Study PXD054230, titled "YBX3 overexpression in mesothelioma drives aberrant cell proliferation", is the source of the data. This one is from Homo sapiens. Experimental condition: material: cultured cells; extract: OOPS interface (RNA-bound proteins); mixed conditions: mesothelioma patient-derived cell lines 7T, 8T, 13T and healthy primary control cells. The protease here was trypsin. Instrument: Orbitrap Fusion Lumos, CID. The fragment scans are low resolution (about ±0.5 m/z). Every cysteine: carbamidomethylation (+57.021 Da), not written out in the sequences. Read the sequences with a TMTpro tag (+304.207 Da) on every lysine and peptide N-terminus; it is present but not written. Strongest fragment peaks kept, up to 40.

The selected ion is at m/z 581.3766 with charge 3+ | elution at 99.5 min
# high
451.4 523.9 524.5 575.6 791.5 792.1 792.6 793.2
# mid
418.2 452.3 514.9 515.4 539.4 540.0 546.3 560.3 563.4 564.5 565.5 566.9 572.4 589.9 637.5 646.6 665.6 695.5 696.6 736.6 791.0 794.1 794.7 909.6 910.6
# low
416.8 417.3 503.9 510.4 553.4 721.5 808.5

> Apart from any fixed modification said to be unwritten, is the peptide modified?
No, none to report.

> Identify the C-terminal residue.
Lysine [K].

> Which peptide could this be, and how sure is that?
RLLGYVATLK
Confidence in the match: near certain, 98%

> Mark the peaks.
y5++ (418.2), y1 (451.4), y1 isotope (452.3), b6++ (503.9), b7++ (539.4), y2 (564.5), p-H2O+++ (575.6), b8++ (589.9), b9-H2O++ (637.5), b9++ (646.6), y3 (665.6), y4 (736.6)

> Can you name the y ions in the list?
y1, y2, y3, y4 and y5.

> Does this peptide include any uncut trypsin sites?
n = 1; after R1.

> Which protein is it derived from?
Cold shock domain-containing protein E1 (CSDE1, O75534), residues 518 to 527.